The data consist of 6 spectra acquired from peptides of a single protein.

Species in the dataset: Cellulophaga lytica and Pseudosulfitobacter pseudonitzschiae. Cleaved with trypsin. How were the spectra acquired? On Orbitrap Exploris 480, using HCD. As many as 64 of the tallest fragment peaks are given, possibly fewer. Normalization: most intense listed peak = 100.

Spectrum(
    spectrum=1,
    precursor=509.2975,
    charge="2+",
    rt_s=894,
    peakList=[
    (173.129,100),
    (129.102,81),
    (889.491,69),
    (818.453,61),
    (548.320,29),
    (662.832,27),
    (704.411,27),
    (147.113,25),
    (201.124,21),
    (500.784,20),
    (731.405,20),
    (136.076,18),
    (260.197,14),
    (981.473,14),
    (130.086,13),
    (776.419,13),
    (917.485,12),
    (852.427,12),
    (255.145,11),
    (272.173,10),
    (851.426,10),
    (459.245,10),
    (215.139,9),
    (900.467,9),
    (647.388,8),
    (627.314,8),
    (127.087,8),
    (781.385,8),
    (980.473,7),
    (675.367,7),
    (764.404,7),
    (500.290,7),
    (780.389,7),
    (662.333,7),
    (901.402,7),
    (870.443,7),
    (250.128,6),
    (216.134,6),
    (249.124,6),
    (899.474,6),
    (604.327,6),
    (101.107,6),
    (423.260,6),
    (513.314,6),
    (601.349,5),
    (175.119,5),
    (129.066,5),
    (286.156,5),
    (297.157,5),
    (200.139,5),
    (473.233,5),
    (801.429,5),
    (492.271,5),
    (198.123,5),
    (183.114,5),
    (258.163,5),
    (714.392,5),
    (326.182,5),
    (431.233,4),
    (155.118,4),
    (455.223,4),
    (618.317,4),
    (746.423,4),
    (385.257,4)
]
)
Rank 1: KANGVYIPR
How sure: high
Alternative assignments: none close
Annotation: 889.49 is y8, 818.45 is y7, 548.32 is y4, 704.41 is y6, 500.78 is precursor-NH3++, 136.08 is Y immonium, 255.15 is y2-NH3, 272.17 is y2, 647.39 is y5, 500.29 is precursor-H2O++, 101.11 is a1, 175.12 is y1, 297.16 is b3-NH3, 200.14 is b2, 801.43 is y7-NH3, 183.11 is b2-NH3, 746.42 is b7, 385.26 is y3

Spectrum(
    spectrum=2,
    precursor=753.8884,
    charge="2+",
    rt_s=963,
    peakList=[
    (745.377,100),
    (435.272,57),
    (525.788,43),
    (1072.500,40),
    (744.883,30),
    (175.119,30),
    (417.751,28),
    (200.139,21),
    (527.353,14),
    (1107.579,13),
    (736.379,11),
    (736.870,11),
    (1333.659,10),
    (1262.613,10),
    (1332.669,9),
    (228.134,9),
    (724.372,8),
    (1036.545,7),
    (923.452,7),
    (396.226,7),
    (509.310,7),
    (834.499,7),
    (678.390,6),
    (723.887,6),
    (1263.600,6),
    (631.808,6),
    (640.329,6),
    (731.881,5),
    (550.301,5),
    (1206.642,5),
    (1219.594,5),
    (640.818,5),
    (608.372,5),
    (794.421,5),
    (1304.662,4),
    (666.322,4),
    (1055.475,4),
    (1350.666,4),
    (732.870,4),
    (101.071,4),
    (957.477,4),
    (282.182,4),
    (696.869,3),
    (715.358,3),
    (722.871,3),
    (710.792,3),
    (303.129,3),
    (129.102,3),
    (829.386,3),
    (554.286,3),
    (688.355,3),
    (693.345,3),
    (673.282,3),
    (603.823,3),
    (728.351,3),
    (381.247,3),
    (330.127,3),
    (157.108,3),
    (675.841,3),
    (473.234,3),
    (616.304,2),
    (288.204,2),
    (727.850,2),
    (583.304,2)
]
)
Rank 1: NLGGDTDRKDFIR
How sure: high
Alternative assignments: none close
Annotation: 745.38 is precursor-NH3++, 435.27 is y3, 525.79 is y8++, 1072.50 is b10, 744.88 is precursor-H2O++, 175.12 is y1, 417.75 is y6++, 200.14 is a2, 1262.61 is y11-NH3, 1332.67 is b12, 228.13 is b2, 834.50 is y6, 678.39 is y5, 631.81 is y11-NH3++, 640.33 is y11++, 550.30 is y4, 1304.66 is a12, 1055.48 is b10-NH3, 957.48 is b9, 696.87 is y12++, 829.39 is b8, 688.36 is y12-NH3++, 673.28 is b7, 157.11 is y1-H2O, 288.20 is y2, 583.30 is y9++

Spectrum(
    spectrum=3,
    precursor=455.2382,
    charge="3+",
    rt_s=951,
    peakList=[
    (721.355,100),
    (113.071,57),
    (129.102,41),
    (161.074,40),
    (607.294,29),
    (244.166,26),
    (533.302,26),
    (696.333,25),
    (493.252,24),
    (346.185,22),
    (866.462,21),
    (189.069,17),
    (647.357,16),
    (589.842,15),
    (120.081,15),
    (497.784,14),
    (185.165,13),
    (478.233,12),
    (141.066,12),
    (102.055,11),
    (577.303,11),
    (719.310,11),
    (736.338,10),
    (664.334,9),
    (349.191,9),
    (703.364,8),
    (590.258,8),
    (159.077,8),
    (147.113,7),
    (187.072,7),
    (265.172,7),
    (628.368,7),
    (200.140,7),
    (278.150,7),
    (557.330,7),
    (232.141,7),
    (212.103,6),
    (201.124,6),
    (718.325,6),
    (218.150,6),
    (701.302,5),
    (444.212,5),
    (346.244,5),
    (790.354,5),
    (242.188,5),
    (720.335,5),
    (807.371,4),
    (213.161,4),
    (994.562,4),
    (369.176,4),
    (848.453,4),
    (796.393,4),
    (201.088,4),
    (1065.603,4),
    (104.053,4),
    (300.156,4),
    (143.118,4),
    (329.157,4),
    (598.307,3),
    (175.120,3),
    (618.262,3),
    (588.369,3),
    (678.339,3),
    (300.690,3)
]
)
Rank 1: LKESVAENFNGR
How sure: high
Alternative assignments: none close
Annotation: 607.29 is y5, 493.25 is y4, 346.19 is y3, 120.08 is F immonium, 102.06 is E immonium, 719.31 is y6-NH3, 736.34 is y6, 628.37 is b6, 557.33 is b5, 232.14 is y2, 718.33 is y6-H2O, 790.35 is y7-NH3, 242.19 is b2, 807.37 is y7, 329.16 is y3-NH3, 175.12 is y1
Apparently also in the isolation window: ADIAKYDELKAK (3+), giving 147.11 is y1, 187.07 is b2, 218.15 is y2, 300.16 is b3, 346.24 is y3, 588.37 is y5, 866.46 is y7, 994.56 is y8

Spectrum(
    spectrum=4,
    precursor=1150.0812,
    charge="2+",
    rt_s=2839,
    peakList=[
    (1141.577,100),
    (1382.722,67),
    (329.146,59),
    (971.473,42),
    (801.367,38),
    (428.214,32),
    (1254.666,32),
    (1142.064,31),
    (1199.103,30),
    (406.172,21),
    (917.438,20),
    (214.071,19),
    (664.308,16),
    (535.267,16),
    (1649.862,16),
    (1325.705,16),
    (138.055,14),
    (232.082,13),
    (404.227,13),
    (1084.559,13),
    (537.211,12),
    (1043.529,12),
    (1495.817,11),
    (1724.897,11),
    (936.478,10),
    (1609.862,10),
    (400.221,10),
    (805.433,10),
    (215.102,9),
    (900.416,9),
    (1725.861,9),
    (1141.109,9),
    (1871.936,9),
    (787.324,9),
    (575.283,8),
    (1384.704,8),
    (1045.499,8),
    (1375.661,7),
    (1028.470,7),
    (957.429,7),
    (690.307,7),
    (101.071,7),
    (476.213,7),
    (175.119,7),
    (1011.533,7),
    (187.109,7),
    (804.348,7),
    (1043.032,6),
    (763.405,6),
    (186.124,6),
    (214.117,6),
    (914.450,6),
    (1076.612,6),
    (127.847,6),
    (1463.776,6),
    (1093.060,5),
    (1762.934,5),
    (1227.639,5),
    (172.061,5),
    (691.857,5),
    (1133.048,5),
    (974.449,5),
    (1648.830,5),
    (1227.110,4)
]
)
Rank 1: DVNVFDNLGALGLGIHEMGTAR
How sure: high
Alternative assignments: none close
Annotation: 1141.58 is y11, 1382.72 is y14, 329.15 is b3, 971.47 is y9, 801.37 is y7, 428.21 is b4, 1254.67 is y12, 917.44 is b8, 664.31 is y6, 535.27 is y5, 1325.71 is y13, 404.23 is y4, 1084.56 is y10, 1043.53 is y20++ 13C, 1495.82 is y15, 1724.90 is y17, 936.48 is y18++, 1609.86 is y16, 400.22 is a4, 805.43 is y16++, 215.10 is b2, 900.42 is b8-NH3, 1871.94 is y18, 787.32 is b7-NH3, 575.28 is b5, 1045.50 is b10, 1028.47 is b10-NH3, 957.43 is b9-NH3, 690.31 is b6, 476.21 is internal NVFD, 175.12 is y1, 187.11 is a2, 804.35 is b7, 1043.03 is y20++, 186.12 is internal VN-CO, 214.12 is internal VN, 914.45 is y8, 691.86 is y14++, 974.45 is b9

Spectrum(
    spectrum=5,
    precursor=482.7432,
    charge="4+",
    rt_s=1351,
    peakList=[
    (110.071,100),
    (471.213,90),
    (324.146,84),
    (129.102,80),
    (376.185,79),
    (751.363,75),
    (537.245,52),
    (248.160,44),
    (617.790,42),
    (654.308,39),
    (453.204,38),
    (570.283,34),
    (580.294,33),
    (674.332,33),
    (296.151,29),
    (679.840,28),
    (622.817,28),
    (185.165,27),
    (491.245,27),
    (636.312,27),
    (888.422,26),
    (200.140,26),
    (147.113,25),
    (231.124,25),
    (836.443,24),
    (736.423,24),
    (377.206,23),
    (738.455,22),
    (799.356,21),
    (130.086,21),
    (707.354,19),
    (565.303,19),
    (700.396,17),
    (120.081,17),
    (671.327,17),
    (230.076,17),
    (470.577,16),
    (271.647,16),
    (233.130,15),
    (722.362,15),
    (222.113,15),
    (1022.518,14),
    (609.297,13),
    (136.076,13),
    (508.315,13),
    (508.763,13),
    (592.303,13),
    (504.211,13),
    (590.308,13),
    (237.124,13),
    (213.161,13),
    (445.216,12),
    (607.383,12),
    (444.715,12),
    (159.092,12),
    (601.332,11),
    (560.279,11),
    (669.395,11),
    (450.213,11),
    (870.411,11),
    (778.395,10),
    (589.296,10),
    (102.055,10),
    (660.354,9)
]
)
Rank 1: HWFVNDLKHPYNETK
How sure: high
Alternative assignments: none close
Annotation: 110.07 is H immonium, 471.21 is b3, 324.15 is b2, 129.10 is y1-H2O, 376.19 is y6++, 751.36 is y6, 248.16 is y2, 654.31 is y5, 453.20 is b3-H2O, 570.28 is b4, 580.29 is b9-H2O++, 296.15 is a2, 679.84 is y11++, 622.82 is y10++, 491.25 is y4, 888.42 is y7, 147.11 is y1, 377.21 is y3, 799.36 is b6, 130.09 is y1-NH3, 565.30 is y9++, 120.08 is F immonium, 671.33 is y11-NH3++, 230.08 is internal ND, 1022.52 is b8-H2O, 136.08 is Y immonium, 508.76 is y8++, 504.21 is internal PYNE, 237.12 is y4-H2O++, 445.22 is y7++ 13C, 444.72 is y7++, 159.09 is W immonium, 870.41 is y7-H2O, 589.30 is b9++, 102.06 is E immonium

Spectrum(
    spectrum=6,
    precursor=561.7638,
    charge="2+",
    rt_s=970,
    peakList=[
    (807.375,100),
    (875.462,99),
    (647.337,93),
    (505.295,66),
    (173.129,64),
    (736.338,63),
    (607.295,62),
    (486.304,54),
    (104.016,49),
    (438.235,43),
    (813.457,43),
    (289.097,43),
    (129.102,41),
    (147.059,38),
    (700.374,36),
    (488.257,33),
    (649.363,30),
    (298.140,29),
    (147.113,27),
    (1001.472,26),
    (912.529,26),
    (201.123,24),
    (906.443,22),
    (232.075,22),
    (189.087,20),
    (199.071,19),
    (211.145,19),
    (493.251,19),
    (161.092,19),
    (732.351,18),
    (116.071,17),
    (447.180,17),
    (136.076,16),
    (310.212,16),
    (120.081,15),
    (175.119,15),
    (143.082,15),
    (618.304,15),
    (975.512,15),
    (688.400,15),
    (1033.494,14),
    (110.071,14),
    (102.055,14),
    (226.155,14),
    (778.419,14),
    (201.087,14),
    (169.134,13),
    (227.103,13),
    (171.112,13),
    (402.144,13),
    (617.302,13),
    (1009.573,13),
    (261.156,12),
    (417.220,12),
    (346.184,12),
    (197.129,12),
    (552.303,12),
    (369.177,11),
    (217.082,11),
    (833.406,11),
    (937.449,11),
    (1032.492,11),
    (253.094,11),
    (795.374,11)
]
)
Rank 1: ESVAENFNGR
How sure: high
Alternative assignments: none close
Annotation: 807.38 is y7, 736.34 is y6, 607.30 is y5, 298.14 is b3-H2O, 906.44 is y8, 189.09 is a2, 199.07 is b2-H2O, 493.25 is y4, 120.08 is F immonium, 175.12 is y1, 102.06 is a1, 346.18 is y3, 369.18 is b4-H2O, 217.08 is b2

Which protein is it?
Glucose-methanol-choline oxidoreductase (Celly_1667, F0RAT5, Cellulophaga lytica).

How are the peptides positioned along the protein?
HWFVNDLKHPYNETK (93-107), LKESVAENFNGR (196-207), ESVAENFNGR (198-207), KANGVYIPR (365-373), NLGGDTDRKDFIR (376-388), DVNVFDNLGALGLGIHEMGTAR (489-510).

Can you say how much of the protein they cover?
Residues covered: 71; residues in the protein: 572; coverage: 12%.